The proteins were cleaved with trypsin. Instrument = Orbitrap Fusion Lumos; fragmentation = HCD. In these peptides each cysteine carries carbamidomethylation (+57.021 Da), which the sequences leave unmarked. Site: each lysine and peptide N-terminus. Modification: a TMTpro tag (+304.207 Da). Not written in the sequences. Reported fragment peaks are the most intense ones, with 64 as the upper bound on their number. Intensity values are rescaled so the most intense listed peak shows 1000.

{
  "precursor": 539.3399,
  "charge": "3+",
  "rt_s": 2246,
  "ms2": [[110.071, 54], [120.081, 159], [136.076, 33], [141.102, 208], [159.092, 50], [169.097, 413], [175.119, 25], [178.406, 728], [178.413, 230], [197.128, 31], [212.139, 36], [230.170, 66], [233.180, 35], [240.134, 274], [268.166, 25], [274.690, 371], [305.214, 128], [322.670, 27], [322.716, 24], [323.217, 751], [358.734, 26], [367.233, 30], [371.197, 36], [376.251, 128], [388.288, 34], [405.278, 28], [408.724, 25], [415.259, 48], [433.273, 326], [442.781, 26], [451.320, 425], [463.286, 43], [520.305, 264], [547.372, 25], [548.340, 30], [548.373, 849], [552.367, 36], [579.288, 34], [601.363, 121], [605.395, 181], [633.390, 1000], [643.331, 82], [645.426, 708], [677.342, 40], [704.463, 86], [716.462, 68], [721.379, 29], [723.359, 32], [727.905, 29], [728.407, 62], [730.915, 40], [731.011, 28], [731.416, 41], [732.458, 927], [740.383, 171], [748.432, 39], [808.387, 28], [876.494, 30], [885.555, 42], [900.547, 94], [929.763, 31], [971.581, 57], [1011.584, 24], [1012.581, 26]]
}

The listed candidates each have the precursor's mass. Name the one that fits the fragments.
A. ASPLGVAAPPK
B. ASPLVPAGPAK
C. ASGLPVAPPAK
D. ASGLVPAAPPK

ASGLVPAAPPK, choice D. How many b and y ions does each candidate match? 11 for A, 3 for B, 8 for C and 15 for D.

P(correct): 99%
Ions assigned: 141.10 -> internal PA-CO | 169.10 -> internal PA | 197.13 -> internal VP | 240.13 -> internal PAA | 268.17 -> internal VPA | 274.69 -> y2++ | 305.21 -> whole tag | 323.22 -> y3++ | 358.73 -> y4++ | 367.23 -> internal GLVP | 376.25 -> b1+ | 442.78 -> y6++ | 451.32 -> y1+ | 463.29 -> b2+ | 520.31 -> b3+ | 548.37 -> y2+ | 605.40 -> a4+ | 633.39 -> b4+ | 645.43 -> y3+ | 704.46 -> a5+ | 716.46 -> y4+ | 732.46 -> b5+ | 900.55 -> b7+ | 971.58 -> b8+